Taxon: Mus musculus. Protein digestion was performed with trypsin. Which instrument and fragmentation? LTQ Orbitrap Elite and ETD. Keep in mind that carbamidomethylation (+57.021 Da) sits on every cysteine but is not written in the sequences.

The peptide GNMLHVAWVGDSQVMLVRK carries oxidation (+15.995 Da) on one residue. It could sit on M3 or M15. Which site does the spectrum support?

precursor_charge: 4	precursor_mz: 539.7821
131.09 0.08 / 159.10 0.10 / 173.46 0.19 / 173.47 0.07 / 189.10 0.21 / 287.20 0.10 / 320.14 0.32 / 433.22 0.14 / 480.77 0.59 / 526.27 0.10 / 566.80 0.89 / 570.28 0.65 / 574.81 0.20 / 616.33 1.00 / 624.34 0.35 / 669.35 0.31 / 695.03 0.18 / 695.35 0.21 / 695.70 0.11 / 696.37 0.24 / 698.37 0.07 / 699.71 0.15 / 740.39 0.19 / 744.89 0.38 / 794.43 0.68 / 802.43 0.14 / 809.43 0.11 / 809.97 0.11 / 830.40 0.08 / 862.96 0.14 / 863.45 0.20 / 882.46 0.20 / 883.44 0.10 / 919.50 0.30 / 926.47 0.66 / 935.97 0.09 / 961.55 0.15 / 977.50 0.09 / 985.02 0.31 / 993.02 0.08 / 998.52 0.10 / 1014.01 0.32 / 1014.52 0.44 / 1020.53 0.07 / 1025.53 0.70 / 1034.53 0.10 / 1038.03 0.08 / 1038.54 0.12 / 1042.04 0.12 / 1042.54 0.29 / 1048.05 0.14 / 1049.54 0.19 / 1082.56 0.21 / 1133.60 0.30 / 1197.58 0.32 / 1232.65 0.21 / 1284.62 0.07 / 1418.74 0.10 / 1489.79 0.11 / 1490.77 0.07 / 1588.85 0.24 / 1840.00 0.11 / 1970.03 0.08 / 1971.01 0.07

The residue carrying it is M15: GNMLHVAWVGDSQVM(+15.99)LVRK. A fit to z10++ at 566.80, z11++ at 616.33 and c9 at 1025.53 is obtained with M15 and not with M3.

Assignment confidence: 99%
Assignments: 131.09: z1; 189.10: c2; 287.20: z2; 320.14: c3; 433.22: c4; 480.77: z8++; 566.80: z10++; 570.28: c5; 616.33: z11++; 669.35: c6; 695.03: z18+++; 740.39: c7; 744.89: z13++; 794.43: z14++; 862.96: z15++; 919.50: z16++; 926.47: c8; 935.97: c17++; 961.55: z8+H; 985.02: z17++; 1014.01: c18++; 1025.53: c9; 1042.04: z18++; 1042.54: z18++ M+1; 1082.56: c10; 1133.60: z10+H; 1197.58: c11; 1284.62: c12; 1418.74: z12+H; 1489.79: z13+H; 1588.85: z14+H; 1970.03: z17+H